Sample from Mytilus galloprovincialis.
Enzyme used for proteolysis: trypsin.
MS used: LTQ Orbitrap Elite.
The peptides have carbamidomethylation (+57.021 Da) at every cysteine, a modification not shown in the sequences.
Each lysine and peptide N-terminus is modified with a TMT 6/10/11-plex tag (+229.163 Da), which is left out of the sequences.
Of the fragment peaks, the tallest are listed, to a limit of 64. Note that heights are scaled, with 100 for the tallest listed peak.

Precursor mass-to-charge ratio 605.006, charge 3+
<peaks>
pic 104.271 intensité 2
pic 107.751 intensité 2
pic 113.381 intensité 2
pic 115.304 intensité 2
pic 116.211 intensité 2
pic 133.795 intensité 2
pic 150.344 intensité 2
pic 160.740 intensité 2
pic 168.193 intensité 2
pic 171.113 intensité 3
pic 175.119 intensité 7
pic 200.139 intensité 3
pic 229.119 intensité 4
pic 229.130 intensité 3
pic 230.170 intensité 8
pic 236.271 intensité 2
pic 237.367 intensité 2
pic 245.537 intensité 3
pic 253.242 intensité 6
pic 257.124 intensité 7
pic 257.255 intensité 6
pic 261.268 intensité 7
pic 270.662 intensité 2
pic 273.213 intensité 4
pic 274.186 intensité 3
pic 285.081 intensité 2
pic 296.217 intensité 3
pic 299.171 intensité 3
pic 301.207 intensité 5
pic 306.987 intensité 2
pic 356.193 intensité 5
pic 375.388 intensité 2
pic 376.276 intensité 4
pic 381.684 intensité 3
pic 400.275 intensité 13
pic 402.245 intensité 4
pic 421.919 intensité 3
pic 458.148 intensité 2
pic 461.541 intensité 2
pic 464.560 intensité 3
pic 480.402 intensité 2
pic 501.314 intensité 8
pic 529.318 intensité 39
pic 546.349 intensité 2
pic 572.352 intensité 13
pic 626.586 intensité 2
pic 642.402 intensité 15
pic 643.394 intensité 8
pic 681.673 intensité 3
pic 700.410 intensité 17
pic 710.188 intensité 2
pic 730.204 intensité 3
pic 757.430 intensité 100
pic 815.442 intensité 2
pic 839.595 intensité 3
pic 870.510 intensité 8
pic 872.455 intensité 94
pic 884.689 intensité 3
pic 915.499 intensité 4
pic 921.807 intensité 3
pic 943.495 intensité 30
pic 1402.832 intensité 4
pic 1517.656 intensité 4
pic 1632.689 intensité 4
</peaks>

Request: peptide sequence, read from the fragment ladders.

The precursor's neutral mass is 1811.996 Da, given m/z 605.006 and charge 3+.

y ladder (C-terminus first), start = water + proton (19.018):
y1 175.119: +156.101 = R
y2 274.186: +99.067 = V
y3 402.245: +128.059 = Q
y4 501.314: +99.069 = V
y5 572.352: +71.038 = A
y6 643.394: +71.042 = A
y7 700.410: +57.016 = G
y9 870.510: +170.100 = maybe A + V, or G + L/I; order not shown
MH+ exceeds the last y ion by 942.49, corresponding to a gap, left open

b ions: N-terminus first, starting mass one proton (1.007):
b1 301.207: +300.200 = A with the terminal +229.16
b2 400.275: +99.068 = V
b3 529.318: +129.043 = E
b4 642.402: +113.084 = L/I
b5 757.430: +115.028 = D
b6 872.455: +115.025 = D
b7 943.495: +71.040 = A

What the steps support is AVELDDA[gap 170.100]GAAVQVR; they leave the rest open. Read L as L or I.

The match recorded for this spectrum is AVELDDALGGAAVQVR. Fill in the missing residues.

170.100 Da is LG, whose residues add up to 170.106.
The whole peptide comes to 1811.994 Da, against 1811.996 measured.

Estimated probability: 0.99
Fragment annotation: b5 at 757.430; b6 at 872.455; b3 at 529.318; b7 at 943.495; y7 at 700.410; b4 at 642.402; y5 at 572.352; b2 at 400.275; cleaved tag at 230.170; y6 at 643.394; y9 at 870.510; y4 at 501.314; y1 at 175.119; int. GGAA at 257.124; b1 at 301.207; a7 at 915.499; int. VE at 229.119; a1 at 273.213; y3 at 402.245; int. AVQ at 299.171; y2 at 274.186; int. LG at 171.113